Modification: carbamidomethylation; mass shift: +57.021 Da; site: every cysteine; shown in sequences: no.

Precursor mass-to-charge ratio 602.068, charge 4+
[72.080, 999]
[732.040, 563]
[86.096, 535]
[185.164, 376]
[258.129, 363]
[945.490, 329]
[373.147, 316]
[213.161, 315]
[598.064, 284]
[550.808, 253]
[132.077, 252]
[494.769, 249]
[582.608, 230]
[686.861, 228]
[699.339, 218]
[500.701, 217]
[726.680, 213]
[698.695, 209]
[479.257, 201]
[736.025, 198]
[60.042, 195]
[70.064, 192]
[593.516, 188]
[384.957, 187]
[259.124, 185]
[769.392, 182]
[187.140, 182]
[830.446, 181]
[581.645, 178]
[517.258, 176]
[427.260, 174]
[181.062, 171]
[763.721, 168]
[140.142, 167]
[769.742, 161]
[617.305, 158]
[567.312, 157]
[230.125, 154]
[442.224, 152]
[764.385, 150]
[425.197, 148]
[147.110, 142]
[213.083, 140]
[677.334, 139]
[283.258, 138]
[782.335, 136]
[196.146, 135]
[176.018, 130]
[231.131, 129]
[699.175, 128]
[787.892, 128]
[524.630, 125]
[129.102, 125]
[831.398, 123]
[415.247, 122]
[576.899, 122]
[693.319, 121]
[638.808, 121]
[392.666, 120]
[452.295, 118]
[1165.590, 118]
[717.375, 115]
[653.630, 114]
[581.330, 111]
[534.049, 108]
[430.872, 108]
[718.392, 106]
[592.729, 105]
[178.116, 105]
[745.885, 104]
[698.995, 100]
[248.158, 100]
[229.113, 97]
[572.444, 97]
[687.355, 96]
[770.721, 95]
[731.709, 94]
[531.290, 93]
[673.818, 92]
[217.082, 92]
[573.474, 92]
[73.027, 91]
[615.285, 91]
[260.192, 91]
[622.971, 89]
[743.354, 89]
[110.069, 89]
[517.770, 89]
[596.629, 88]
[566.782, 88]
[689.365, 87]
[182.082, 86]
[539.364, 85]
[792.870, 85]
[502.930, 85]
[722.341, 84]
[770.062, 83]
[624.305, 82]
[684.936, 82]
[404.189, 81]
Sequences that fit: no reliable match

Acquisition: Organism(s): Morus alba. Conditions of this sample: material: suspension culture cells; extract: total protein, phenol extraction, tryptic digest; time: 24 h. Digest: trypsin. Acquisition details: instrument 6550 iFunnel Q-TOF LC/MS, fragmentation CID.